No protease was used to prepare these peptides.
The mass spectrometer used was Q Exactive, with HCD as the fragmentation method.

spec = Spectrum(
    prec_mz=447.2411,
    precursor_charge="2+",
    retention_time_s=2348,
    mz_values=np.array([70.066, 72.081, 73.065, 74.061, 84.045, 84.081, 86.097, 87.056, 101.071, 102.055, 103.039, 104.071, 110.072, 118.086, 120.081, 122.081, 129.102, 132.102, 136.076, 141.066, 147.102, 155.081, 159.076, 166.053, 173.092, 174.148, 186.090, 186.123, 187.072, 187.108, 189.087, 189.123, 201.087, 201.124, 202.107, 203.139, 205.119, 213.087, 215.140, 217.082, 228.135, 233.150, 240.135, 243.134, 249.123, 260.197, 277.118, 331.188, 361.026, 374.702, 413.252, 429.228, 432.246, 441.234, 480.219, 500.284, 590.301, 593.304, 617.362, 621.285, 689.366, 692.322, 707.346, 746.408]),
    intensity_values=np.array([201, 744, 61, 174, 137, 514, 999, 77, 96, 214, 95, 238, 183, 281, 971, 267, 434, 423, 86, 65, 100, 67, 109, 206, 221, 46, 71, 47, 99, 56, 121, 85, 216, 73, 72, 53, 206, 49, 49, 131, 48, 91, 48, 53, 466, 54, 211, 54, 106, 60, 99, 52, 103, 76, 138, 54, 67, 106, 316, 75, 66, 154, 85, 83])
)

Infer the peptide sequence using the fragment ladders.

Converting the precursor at m/z 447.2411 (2+) to neutral mass gives 892.468 Da.

y series, read from the C-terminus, beginning at water plus a proton (19.018):
y1 118.086: +99.068 = V
y2 205.119: +87.033 = S
y4 432.246: +227.127 = a gap (could be A + R, or L/I + N, or Q + V, in either order)
y6 617.362: +185.116 = a gap (could be G + K, in either order)
y7 746.408: +129.046 = E
Gap between the last y ion and the whole peptide (MH+): 147.07 = F

Series: b; read from: N-terminus; start: a proton (1.007):
b2 277.118: +276.111 = a gap (could be E + F, in either order)
b? 590.301: +313.183 = a gap of unknown composition
b? 689.366: +99.065 = V
How far from the last b ion to MH+ minus water? 186.10 = a gap (could be W, or S + V, in either order)

From b 590.301, y 432.246 and the neutral mass: 128.06 = Q

Result: FE<185.116>QVSV, incomplete where a mass is shown.

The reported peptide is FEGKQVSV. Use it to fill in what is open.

GK weighs 185.116, for the gap of 185.116.
Whole peptide: calculated 892.465 Da, measured 892.468.

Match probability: 99%
Assigned peaks: 72.081 (Imm-V); 84.045 (Imm-E-H2O); 84.081 (Imm-K-NH3); 101.071 (Imm-Q); 102.055 (Imm-E); 118.086 (y_1); 120.081 (Imm-F); 187.108 (y_2-H2O); 205.119 (y_2); 249.123 (a_2); 277.118 (b_2); 413.252 (GKQV internal); 432.246 (y_4); 590.301 (b_5); 617.362 (y_6); 689.366 (b_6); 746.408 (y_7)